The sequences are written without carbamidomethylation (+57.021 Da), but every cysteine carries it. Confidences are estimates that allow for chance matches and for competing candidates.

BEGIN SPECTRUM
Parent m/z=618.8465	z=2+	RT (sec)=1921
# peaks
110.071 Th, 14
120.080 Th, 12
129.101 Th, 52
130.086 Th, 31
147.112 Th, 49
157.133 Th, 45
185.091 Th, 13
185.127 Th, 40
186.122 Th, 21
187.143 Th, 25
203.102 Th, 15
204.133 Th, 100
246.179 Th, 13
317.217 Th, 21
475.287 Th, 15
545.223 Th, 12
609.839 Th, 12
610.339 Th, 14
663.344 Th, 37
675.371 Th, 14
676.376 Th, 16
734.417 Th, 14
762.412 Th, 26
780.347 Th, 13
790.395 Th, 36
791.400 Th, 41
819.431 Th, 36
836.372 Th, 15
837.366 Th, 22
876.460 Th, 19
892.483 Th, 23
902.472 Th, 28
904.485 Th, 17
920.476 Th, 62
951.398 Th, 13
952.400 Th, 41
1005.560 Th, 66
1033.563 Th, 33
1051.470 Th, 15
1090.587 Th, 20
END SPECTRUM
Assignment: RYETLVGTIGK (almost certain, 99%)
Modified residues: none | Theoretical neutral mass: 1235.6874 Da | Precursor mass error: -7.2 ppm | Matched intensity: 53% | Bond coverage: 6 of 10 | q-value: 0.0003 | Protein match: M-phase phosphoprotein 6 (MPHOSPH6, Q99547) | Position in protein: 117-127 | Observed mass: 1235.678 Da | Residues whose order the peaks leave open: R1-L5
Fragment assignments: y1 = 147.112; y2 = 204.133; y3 = 317.217; y5 = 475.287; b5 = 663.344; b6 = 762.412; b7 = 819.431; b8 = 920.476; b9 = 1033.563; b10 = 1090.587; y1-18 = 129.101; y1-17 = 130.086; y2-18 = 186.122; b8-18 = 902.472; a6 = 734.417; a8 = 892.483; precursor-18^2 = 609.839; precursor-17^2 = 610.339

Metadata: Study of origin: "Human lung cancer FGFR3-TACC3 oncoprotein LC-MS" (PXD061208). The biological material was derived from Homo sapiens. The study looks for interaction partners that may mediate oncogenesis driven by the FGFR3-TACC3 fusion in lung cancer. FLAG immunoprecipitates from A549 cells expressing FGFR3 or one of two FGFR3-TACC3 fusion variants (FTS, FTL) were analysed by label-free quantitative proteomics. Sample conditions: strain: A549; material: cell lysate immunoprecipitate; genotype: FGFR3 overexpression; extract: anti-FLAG immunoprecipitation. Protease used: trypsin. MS/MS on Orbitrap Exploris 480, fragmentation by HCD.